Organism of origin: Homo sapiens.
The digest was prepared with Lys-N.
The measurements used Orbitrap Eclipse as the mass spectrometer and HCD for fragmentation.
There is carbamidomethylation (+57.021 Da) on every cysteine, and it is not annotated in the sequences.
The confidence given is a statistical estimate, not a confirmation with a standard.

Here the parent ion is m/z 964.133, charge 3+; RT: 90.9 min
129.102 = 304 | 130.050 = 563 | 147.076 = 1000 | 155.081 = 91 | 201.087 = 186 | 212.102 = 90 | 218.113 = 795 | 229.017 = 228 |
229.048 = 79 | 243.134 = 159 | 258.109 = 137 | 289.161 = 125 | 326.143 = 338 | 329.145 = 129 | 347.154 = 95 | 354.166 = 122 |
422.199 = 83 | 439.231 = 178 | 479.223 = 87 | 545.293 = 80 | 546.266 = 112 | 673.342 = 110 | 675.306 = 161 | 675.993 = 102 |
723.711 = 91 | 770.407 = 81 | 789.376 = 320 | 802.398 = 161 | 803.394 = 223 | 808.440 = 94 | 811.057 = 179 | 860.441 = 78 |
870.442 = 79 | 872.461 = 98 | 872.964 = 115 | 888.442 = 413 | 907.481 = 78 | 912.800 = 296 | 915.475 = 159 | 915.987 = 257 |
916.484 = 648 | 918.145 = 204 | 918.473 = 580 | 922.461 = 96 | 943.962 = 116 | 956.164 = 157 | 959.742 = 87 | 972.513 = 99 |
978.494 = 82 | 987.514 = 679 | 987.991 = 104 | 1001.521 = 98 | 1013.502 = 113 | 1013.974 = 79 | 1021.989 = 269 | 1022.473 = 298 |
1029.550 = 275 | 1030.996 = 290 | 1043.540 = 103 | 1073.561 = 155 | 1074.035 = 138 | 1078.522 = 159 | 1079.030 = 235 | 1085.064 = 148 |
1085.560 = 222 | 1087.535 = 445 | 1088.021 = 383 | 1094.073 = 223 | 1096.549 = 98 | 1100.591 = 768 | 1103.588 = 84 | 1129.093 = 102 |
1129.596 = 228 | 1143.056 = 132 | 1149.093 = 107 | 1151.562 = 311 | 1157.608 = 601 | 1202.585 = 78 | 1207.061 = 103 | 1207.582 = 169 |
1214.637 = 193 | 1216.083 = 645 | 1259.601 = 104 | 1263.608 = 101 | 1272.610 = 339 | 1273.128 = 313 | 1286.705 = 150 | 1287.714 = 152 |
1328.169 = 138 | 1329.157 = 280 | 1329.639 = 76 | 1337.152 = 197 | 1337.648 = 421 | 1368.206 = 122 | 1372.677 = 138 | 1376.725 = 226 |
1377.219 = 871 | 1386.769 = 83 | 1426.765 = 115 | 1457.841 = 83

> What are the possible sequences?
KTSEVQELQNDLDRETSSLQELEAQ
Certainty: near certain, 99%

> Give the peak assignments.
147.076 is y1, 218.113 is y2, 347.154 is y3, 545.293 is b5, 673.342 is b6, 802.398 is b7, 915.475 is b8, 1043.540 is b9, 1272.610 is b11, 943.962 is b16^2+, 1030.996 is b18^2+, 1087.535 is b19^2+, 1151.562 is b20^2+, 1216.083 is b21^2+, 1337.152 is b23^2+, 1372.677 is b24^2+, 130.050 is y1-NH3, 201.087 is y2-NH3, 329.145 is y3-H2O, 1021.989 is b18-H2O^2+, 1022.473 is b18-NH3^2+, 1078.522 is b19-H2O^2+, 1079.030 is b19-NH3^2+, 1143.056 is b20-NH3^2+, 1207.061 is b21-H2O^2+, 1207.582 is b21-NH3^2+, 1263.608 is b22-H2O^2+, 1337.648 is b23^2+ 13C

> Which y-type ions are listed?
y1, y2 and y3.

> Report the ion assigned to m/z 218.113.
The ion y2 accounts for m/z 218.113: the last 2 residues (AQ), charge 1+.

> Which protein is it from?
Epidermal growth factor receptor substrate 15-like 1 (EPS15L1, Q9UBC2), residues 417 to 441.